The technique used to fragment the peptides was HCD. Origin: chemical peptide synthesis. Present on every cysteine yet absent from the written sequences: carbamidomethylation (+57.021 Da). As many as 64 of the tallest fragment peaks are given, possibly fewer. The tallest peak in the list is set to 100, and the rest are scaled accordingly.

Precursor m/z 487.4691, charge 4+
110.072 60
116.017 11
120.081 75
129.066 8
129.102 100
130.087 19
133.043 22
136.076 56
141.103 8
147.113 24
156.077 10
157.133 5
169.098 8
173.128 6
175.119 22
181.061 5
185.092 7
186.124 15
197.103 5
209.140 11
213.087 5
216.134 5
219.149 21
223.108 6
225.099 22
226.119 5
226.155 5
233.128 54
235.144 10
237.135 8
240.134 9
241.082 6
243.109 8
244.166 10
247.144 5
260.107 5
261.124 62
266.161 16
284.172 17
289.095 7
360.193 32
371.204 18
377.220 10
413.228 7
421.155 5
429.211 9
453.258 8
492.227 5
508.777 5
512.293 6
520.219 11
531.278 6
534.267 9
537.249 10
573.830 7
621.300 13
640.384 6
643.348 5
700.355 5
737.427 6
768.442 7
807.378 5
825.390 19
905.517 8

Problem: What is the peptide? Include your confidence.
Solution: PYVCQECGKGFSYSHK
Probability: 99%

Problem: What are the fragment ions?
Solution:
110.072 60 imm(H)
116.017 11 ?
120.081 75 imm(F)
129.066 8 ?
129.102 100 y(1)-H2O
130.087 19 y(1)-NH3
133.043 22 imm(C(cam))
136.076 56 imm(Y)
141.103 8 ?
147.113 24 y(1)
156.077 10 ?
157.133 5 ?
169.098 8 ?
173.128 6 ?
175.119 22 ?
181.061 5 ?
185.092 7 ?
186.124 15 internal GK
197.103 5 internal SH-CO
209.140 11 ?
213.087 5 ?
216.134 5 ?
219.149 21 ?
223.108 6 ?
225.099 22 internal SH
226.119 5 ?
226.155 5 ?
233.128 54 a(2)
235.144 10 ?
237.135 8 ?
240.134 9 ?
241.082 6 ?
243.109 8 ?
244.166 10 ?
247.144 5 ?
260.107 5 internal VC
261.124 62 b(2)
266.161 16 y(2)-H2O
284.172 17 y(2)
289.095 7 internal CQ
360.193 32 b(3)
371.204 18 y(3)
377.220 10 ?
413.228 7 ?
421.155 5 ?
429.211 9 ?
453.258 8 ?
492.227 5 a(4)
508.777 5 ?
512.293 6 ?
520.219 11 b(4)
531.278 6 ?
534.267 9 y(4)
537.249 10 ?
573.830 7 ?
621.300 13 y(5)
640.384 6 ?
643.348 5 ?
700.355 5 ?
737.427 6 ?
768.442 7 ?
807.378 5 y(7)-H2O
825.390 19 y(7)
905.517 8 ?

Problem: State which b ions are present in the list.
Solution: b2, b3 and b4.